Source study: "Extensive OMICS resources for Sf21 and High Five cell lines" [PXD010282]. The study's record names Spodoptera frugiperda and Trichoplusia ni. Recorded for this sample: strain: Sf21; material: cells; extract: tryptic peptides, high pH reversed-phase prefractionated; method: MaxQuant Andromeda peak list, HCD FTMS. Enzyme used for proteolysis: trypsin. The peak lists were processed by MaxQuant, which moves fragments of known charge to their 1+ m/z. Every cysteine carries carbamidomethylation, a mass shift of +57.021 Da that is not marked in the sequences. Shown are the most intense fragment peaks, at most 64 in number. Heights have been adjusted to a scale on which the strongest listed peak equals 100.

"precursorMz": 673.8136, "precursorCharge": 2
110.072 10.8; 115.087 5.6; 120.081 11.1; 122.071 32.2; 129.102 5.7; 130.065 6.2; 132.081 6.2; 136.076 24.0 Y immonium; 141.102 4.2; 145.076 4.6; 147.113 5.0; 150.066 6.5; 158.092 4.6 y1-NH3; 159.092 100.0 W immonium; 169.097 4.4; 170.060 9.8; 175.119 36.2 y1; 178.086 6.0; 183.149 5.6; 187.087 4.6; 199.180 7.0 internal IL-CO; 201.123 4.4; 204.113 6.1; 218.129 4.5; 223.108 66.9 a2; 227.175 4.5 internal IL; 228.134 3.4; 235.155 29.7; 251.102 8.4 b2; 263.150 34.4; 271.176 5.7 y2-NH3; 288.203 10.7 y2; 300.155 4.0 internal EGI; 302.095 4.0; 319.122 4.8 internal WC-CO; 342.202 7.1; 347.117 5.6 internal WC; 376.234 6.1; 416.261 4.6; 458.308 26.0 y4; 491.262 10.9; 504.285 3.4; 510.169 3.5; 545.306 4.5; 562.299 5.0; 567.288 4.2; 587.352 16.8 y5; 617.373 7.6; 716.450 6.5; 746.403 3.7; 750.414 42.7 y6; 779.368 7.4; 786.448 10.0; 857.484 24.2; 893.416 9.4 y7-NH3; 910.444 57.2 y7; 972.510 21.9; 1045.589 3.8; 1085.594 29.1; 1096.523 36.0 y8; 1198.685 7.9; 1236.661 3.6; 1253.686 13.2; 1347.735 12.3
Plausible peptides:
- SYWCYEGILR [secure, 99%]
Mods: only the fixed ones
Formula: C62H87N15O17S
Error: +0.1 ppm
Intensity explained: 53%
Backbone bonds with an ion: 7 of 9
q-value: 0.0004
Order not fixed by the main ion series: S1-Y2, G7-I8